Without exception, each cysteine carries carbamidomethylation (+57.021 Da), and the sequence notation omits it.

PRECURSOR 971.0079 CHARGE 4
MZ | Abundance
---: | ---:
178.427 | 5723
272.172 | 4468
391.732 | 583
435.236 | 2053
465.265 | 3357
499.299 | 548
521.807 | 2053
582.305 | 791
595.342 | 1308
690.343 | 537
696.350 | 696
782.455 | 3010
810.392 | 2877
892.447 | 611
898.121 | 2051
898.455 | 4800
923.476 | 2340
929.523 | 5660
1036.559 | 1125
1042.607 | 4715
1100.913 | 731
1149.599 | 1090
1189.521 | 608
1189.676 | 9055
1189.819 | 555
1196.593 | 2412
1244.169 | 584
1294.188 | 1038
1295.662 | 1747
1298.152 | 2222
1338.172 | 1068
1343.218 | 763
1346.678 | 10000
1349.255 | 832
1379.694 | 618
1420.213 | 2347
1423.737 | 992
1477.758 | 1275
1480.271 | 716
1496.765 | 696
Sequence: RTVAAPSVFIFPPSDEQLKSGTASVVCLLNNFYPR (probable, 90%)
Theoretical neutral mass: 3879.9982 Da | Mass error: +1.1 ppm | Backbone bonds with an ion: 15 of 34 | Source protein: Immunoglobulin kappa constant (IGKC, P01834) | Taxon: Homo sapiens | Neutral mass: 3880.002 Da | Residues whose order the peaks leave open: R1-A5, P6-V8, P13-V25, P34-R35
Fragment ions:
m/z 272.17: y2
m/z 391.73: b8^2+
m/z 435.24: y3
m/z 465.27: b9^2+
m/z 499.30: b5
m/z 521.81: b10^2+
m/z 582.31: y4
m/z 595.34: b11^2+
m/z 696.35: y5
m/z 782.46: b8
m/z 810.39: y6
m/z 898.12: y24^3+
m/z 898.46: y24^3+ isotope
m/z 923.48: y7
m/z 929.52: b9
m/z 1036.56: y8
m/z 1042.61: b10
m/z 1149.60: b32^3+
m/z 1189.68: b11
m/z 1196.59: y9
m/z 1295.66: y10
m/z 1298.15: y23^2+
m/z 1338.17: y24-17^2+
m/z 1343.22: b26^2+
m/z 1346.68: y24^2+
m/z 1420.21: y25^2+

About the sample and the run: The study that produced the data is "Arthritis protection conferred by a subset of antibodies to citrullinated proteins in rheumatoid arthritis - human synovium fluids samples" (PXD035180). Source species: Homo sapiens. The sample: material: synovial fluid, immunoprecipitated; clinical group: rheumatoid arthritis. The digesting enzyme was trypsin. Run on Orbitrap Fusion Lumos, fragmented with HCD.